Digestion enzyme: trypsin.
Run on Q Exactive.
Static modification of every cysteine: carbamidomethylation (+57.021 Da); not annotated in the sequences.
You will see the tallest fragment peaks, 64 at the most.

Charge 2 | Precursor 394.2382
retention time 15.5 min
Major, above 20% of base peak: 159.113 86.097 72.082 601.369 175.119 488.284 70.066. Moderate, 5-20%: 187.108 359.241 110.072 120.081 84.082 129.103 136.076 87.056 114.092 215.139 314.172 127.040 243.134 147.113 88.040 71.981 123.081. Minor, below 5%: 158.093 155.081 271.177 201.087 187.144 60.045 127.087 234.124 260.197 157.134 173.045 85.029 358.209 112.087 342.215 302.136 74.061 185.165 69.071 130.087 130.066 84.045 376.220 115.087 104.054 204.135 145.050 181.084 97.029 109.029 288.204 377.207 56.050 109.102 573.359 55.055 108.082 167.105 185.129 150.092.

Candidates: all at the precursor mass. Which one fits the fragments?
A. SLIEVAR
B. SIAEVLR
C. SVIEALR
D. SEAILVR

C (SVIEALR).

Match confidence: confident, 99%
Assigned peaks: 60.045 is a1; 72.082 is immonium V; 84.045 is immonium E-H2O; 86.097 is immonium L/I; 112.087 is immonium R-NH3; 157.134 is internal AL-CO; 158.093 is y1-NH3; 159.113 is a2; 175.119 is y1; 185.129 is internal AL; 187.108 is b2; 201.087 is internal EA; 215.139 is internal IE-CO; 243.134 is internal IE; 271.177 is y2-NH3; 288.204 is y2; 314.172 is internal IEA; 342.215 is y3-NH3; 359.241 is y3; 488.284 is y4; 601.369 is y5